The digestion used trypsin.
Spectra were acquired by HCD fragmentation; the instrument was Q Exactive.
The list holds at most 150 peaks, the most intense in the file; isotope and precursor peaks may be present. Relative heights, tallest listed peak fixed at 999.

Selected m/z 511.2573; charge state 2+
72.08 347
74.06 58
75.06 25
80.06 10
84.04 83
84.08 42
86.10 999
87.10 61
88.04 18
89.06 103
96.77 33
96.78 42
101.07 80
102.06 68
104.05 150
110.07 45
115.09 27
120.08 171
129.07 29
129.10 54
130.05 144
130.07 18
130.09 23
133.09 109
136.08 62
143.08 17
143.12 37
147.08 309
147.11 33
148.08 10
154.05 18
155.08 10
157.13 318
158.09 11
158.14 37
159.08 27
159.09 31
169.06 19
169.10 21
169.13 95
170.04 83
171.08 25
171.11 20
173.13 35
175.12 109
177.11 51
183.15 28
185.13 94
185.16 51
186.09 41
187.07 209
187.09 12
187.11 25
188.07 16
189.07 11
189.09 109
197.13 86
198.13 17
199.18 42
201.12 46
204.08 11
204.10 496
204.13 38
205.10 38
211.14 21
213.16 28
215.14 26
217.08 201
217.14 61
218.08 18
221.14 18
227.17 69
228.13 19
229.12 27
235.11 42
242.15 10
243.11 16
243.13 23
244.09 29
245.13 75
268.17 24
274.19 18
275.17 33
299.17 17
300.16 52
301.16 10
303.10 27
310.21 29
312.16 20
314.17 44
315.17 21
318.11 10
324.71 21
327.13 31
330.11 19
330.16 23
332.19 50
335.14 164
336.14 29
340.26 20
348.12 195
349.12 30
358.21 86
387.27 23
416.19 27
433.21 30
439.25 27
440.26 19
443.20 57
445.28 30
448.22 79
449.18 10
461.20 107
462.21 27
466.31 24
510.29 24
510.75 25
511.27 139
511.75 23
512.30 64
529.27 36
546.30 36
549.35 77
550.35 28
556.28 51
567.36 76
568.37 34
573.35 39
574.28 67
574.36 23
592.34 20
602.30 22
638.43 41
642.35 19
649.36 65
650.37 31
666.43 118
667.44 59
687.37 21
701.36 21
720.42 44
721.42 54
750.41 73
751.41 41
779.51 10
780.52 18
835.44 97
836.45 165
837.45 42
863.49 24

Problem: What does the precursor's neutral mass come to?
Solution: 1020.500 Da, where the mass equals 2 times (m/z − 1.00728).

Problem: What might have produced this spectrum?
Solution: {"SEMLLLMGQ": 0.99}

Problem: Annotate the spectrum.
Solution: 84.04: immonium E-H2O, 86.10: immonium L/I, 87.10: immonium L/I iso1, 101.07: immonium Q, 102.06: immonium E, 104.05: immonium M, 129.07: y1-H2O, 130.05: y1-NH3, 147.08: y1, 148.08: y1 iso1, 186.09: y2-H2O, 187.07: y2-NH3, 188.07: y2-NH3 iso1, 189.07: internal MG, 189.09: a2, 199.18: internal LL-CO, 204.10: y2, 205.10: y2 iso1, 217.08: b2, 217.14: internal ML-CO, 218.08: b2 iso1, 227.17: internal LL, 245.13: internal ML, 318.11: y3-NH3, 330.11: b3-H2O, 335.14: y3, 336.14: y3 iso1, 340.26: internal LLL, 348.12: b3, 349.12: b3 iso1, 358.21: internal MLL, 433.21: a4, 443.20: b4-H2O, 448.22: y4, 461.20: b4, 462.21: b4 iso1, 546.30: a5, 556.28: b5-H2O, 574.28: b5, 687.37: b6

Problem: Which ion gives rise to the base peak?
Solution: Ion immonium L/I is the peak at m/z 86.10: the immonium ion of leucine or isoleucine.

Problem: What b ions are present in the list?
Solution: b2, b3, b4, b5 and b6.